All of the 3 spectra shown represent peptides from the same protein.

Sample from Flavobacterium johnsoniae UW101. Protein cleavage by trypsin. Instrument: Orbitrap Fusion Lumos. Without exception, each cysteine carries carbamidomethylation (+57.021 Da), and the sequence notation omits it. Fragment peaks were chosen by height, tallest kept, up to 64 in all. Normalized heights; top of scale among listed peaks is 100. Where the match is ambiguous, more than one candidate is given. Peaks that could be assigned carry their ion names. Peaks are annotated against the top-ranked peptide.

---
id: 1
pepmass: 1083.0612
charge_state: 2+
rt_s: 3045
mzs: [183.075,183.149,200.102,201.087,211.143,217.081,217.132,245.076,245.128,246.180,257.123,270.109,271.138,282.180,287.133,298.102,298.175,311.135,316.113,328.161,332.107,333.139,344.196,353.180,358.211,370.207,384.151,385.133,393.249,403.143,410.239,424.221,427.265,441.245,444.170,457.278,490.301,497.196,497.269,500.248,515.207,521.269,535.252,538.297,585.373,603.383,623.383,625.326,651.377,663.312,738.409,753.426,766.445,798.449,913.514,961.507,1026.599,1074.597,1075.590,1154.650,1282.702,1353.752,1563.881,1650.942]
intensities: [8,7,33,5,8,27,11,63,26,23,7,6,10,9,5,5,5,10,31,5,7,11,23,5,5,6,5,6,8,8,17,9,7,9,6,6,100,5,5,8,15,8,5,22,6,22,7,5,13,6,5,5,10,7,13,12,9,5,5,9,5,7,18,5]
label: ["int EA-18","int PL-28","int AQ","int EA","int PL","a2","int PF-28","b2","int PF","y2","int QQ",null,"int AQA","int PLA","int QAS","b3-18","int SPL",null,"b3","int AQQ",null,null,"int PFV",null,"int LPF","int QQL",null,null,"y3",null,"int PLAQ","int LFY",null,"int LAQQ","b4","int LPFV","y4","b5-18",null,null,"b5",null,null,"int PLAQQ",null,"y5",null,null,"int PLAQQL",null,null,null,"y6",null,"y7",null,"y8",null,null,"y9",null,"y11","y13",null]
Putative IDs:
* DEAQASPLAQQLFYLPFVK (99%)

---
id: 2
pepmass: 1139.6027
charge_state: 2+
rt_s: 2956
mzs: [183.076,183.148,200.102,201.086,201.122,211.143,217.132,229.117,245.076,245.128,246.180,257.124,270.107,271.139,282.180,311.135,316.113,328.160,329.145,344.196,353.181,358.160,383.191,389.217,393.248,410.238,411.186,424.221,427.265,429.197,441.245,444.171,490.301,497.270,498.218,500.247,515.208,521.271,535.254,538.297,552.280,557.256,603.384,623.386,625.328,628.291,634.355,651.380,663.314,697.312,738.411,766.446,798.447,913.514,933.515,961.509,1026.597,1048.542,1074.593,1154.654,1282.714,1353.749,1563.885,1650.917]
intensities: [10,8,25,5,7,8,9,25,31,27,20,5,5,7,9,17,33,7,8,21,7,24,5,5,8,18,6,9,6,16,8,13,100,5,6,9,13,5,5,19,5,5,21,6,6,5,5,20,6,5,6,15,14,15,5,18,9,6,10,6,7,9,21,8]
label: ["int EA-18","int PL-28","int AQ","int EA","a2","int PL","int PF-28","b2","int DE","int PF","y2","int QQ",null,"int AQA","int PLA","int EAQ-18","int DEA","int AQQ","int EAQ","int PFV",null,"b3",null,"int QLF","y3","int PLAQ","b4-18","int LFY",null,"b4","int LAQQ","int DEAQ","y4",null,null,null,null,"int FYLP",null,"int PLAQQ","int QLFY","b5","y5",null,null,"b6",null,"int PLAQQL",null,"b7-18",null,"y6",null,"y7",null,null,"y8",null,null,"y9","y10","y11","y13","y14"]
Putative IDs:
* IDEAQASPLAQQLFYLPFVK (99%)

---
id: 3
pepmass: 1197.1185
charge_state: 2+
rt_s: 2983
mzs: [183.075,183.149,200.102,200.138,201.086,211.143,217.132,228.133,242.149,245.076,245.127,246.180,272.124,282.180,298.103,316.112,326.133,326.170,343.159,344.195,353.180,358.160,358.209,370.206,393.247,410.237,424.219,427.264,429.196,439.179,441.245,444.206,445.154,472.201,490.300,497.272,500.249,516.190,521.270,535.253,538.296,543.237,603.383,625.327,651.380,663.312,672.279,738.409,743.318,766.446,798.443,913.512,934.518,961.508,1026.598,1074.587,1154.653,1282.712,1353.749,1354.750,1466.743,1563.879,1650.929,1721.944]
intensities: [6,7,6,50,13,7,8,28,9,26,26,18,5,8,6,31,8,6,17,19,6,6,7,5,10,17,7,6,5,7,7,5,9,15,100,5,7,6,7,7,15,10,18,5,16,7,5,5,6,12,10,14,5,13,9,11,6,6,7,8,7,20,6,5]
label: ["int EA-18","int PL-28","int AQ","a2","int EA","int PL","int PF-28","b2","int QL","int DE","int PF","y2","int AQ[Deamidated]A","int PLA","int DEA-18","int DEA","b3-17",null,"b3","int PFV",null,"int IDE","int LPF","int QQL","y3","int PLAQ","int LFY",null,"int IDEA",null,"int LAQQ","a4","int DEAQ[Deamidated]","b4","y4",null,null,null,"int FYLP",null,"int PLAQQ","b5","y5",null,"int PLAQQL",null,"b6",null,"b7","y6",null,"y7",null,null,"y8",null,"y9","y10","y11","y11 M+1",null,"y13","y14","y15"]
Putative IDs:
* NIDEAQ[Deamidated]ASPLAQQLFYLPFVK (99%)

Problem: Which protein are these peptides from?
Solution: Nitrogen-fixing NifU domain protein (Fjoh_1676, A5FJB7).

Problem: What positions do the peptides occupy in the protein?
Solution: NIDEAQASPLAQQLFYLPFVK (33-53), IDEAQASPLAQQLFYLPFVK (34-53), DEAQASPLAQQLFYLPFVK (35-53).

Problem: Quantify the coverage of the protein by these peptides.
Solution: That is 21 of 299 residues, so 7%.